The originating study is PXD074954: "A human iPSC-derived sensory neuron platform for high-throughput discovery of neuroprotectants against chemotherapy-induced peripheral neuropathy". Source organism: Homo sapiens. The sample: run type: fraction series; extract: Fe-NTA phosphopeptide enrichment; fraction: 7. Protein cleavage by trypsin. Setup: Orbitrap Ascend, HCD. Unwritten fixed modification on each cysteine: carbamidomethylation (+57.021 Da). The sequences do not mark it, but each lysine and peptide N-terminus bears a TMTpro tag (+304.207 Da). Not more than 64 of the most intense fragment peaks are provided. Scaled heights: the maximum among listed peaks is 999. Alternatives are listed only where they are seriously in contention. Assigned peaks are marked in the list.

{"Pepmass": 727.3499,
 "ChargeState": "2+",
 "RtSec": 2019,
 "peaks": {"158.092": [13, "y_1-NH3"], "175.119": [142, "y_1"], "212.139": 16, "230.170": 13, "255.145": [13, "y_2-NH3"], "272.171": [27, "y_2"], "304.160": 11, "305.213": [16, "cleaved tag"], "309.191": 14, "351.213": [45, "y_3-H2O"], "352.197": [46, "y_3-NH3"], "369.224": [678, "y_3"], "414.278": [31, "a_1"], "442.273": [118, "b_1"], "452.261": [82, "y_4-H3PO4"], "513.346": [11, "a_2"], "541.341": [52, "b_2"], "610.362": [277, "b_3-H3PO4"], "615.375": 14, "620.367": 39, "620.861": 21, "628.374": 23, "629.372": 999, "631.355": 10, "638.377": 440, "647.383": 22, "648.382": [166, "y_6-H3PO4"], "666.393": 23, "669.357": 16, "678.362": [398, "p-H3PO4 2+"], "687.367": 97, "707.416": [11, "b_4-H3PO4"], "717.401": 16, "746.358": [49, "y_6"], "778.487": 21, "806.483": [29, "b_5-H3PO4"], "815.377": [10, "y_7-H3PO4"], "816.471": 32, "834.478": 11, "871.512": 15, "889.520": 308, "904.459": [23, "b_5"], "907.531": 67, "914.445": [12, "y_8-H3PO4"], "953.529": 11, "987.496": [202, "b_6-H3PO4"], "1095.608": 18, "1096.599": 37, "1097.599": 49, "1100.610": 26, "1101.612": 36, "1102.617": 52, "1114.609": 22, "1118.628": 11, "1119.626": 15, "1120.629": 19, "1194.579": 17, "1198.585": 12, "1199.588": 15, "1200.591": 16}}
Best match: HVS[Phospho]PVT[Phospho]PPR, probability 0.99
Calculated monoisotopic mass: 1452.6852 Da | Precursor mass error: +0.0 ppm | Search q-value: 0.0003 | Measured neutral mass: 1452.685 Da | Order taken from the database: P4-V5